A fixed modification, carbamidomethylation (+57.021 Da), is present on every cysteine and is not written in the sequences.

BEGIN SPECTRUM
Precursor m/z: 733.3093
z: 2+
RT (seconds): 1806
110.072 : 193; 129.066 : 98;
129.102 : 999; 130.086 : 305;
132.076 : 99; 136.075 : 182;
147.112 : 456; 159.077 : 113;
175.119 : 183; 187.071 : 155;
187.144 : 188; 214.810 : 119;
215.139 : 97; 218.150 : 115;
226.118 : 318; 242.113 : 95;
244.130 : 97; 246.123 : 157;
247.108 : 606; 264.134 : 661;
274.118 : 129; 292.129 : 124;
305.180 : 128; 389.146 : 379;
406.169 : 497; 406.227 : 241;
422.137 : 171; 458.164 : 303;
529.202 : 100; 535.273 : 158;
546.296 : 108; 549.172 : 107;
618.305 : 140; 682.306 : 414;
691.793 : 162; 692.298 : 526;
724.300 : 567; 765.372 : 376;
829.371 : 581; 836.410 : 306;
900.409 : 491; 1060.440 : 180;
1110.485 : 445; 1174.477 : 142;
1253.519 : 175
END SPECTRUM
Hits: {"QYNCAFM(ox)ETSAK": "almost certain, 99%"}
Share of listed intensity explained: 68%; Backbone bonds with an ion: 10 of 11; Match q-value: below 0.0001; From protein: small monomeric GTPase (100117170, A0A7M7J3L5); Observed mass: 1464.604 Da
Fragment annotation: y1-H2O = 129.102; y1-NH3 = 130.086; Y immonium = 136.075; y1 = 147.112; int. SA = 159.077; y2 = 218.150; a2 = 264.134; b2-H2O = 274.118; b2 = 292.129; y3 = 305.180; b3-NH3 = 389.146; b3 = 406.169; y4 = 406.227; y5 = 535.273; b4-NH3 = 549.172; y6-CH4SO = 618.305; y6 = 682.306; precursor-H2O 2+ = 724.300; y7-CH4SO = 765.372; y7 = 829.371; y8-CH4SO = 836.410; y8 = 900.409; y9 = 1060.440; y10-CH4SO = 1110.485; y10 = 1174.477

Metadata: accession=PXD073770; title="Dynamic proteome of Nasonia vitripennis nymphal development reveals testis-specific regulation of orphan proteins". Biological source: Nasonia vitripennis. Proteomic profiling of heads, legs and testes of Nasonia vitripennis males across four successive pupal stages (white, red-eyed white, bicolor, black nymph), with a focus on testis differentiation. Each tissue and stage was sampled as three independent pools of 64 wasps. enzyme=trypsin. Data were collected on Q Exactive HF.